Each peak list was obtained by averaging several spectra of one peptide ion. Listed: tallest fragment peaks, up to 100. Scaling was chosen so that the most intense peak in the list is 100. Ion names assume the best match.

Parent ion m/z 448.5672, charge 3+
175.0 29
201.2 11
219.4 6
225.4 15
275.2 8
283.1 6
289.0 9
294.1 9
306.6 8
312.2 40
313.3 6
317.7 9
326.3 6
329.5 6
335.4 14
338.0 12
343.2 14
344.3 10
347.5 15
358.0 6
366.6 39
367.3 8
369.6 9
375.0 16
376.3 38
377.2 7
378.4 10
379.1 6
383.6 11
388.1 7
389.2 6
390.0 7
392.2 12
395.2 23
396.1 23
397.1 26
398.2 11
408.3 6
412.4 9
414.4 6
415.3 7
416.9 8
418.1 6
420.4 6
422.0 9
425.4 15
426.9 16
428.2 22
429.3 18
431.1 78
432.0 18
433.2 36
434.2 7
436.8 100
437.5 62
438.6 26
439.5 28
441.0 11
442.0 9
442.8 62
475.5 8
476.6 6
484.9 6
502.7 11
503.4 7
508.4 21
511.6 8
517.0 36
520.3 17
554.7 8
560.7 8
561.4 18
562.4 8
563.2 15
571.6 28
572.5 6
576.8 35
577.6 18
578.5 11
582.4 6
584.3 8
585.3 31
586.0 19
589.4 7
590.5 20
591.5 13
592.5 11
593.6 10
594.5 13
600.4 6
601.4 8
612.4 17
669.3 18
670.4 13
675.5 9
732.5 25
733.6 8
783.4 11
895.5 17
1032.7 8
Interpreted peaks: [(175.0, "y1 +R"), (312.2, "y2 +H"), (612.4, "y4 +YH"), (306.6, "y4++"), (669.3, "y5 +G"), (335.4, "y5++"), (783.4, "y6 +N"), (392.2, "y6++"), (484.9, "y8++ +GQ"), (376.3, "b1 +[+304.2054]-A"), (433.2, "b2 +G"), (561.4, "b3 +Q"), (675.5, "b4 +N"), (732.5, "b5 +G"), (366.6, "b5++"), (895.5, "b6 +Y"), (1032.7, "b7 +H"), (517.0, "b7++"), (585.3, "b8++ +H"), (294.1, "y2-H2O"), (415.3, "b2-H2O"), (442.8, "p-H2O+++"), (377.2, "b1 13C"), (434.2, "b2 13C"), (562.4, "b3 13C"), (733.6, "b5 13C")]
Ranking:
#1 [+304.2054]-AGQNGYHHR (0.99)
Elemental formula: C50[13C]7H86N21[15N]O16; Share of listed intensity explained: 32%

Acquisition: Sample: Arabidopsis thaliana. Peptides were fragmented with CID. The fragment scans are low resolution (about ±0.5 m/z).